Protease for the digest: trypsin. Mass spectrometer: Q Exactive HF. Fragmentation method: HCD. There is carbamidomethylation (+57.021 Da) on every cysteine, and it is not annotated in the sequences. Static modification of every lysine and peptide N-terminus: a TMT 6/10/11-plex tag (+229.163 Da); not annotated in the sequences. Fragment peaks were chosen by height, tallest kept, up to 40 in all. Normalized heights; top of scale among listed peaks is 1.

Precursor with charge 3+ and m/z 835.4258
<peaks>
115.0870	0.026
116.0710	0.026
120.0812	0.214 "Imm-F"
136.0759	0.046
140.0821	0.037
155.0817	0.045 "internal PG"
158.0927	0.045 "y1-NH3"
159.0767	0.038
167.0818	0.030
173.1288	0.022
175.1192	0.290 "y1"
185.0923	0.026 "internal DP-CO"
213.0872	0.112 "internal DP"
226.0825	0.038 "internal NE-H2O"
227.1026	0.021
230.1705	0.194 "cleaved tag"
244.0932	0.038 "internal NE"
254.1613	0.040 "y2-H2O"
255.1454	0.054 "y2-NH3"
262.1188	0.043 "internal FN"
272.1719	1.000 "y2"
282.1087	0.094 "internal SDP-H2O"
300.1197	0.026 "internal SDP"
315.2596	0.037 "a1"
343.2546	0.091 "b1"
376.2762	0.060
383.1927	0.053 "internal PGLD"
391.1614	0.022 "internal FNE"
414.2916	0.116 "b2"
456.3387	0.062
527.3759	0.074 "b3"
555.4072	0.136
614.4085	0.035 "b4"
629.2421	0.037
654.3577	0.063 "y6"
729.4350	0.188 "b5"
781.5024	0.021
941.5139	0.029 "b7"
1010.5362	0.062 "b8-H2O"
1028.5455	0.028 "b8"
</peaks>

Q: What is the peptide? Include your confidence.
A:
1. LAISDPDSIFNEATM[Oxidation]PGLDPR (prob. 99%)

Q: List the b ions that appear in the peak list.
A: b1, b2, b3, b4, b5, b7 and b8.